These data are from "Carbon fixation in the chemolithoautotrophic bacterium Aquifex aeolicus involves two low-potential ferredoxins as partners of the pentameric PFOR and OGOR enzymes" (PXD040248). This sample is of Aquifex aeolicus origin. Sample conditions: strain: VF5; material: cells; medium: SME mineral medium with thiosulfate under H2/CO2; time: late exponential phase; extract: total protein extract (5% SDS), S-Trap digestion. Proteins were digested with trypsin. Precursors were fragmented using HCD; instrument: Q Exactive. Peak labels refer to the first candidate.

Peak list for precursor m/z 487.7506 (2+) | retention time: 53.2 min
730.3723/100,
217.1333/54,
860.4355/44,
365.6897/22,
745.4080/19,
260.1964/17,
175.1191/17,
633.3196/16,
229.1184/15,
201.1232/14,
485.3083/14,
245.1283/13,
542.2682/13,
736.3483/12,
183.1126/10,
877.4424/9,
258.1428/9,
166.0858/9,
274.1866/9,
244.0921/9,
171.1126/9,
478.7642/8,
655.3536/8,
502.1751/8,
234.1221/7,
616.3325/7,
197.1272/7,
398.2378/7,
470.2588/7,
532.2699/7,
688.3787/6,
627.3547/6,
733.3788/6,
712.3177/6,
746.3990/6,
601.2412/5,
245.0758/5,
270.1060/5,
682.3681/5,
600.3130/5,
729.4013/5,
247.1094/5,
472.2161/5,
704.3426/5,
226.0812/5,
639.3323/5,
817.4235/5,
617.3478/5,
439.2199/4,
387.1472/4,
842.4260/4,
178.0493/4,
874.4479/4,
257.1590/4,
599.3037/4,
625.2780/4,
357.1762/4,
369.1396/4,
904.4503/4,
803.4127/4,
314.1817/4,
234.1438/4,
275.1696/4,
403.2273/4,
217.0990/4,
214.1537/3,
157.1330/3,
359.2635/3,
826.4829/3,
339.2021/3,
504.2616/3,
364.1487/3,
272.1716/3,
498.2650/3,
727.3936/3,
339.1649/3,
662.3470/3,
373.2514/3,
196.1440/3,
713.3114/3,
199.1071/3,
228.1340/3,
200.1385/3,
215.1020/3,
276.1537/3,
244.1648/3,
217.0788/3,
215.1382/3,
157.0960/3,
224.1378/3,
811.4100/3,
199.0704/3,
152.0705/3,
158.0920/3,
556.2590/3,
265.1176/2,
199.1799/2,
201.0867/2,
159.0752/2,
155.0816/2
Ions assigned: y1+ (175.1191), y2+ (274.1866), y3+ (403.2273), y4+ (532.2699), y5+ (633.3196), y6+ (730.3723), y6++ (365.6897), y7+ (877.4424), y7++ (439.2199), b2+ (245.1283), y1-NH3+ (158.0920), y2-NH3+ (257.1590), y6-NH3++ (357.1762), a2+ (217.1333), a3+ (314.1817), internal PTEEV (556.2590)
Match: PFPTEEVR
ID confidence: near certain
Mods: none; Chemical formula: C44H67N11O14; Precursor mass error: -0.3 ppm; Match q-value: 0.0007; Source protein: Ferredoxin oxidoreductase alpha subunit (forA1, O67254); Species: Aquifex aeolicus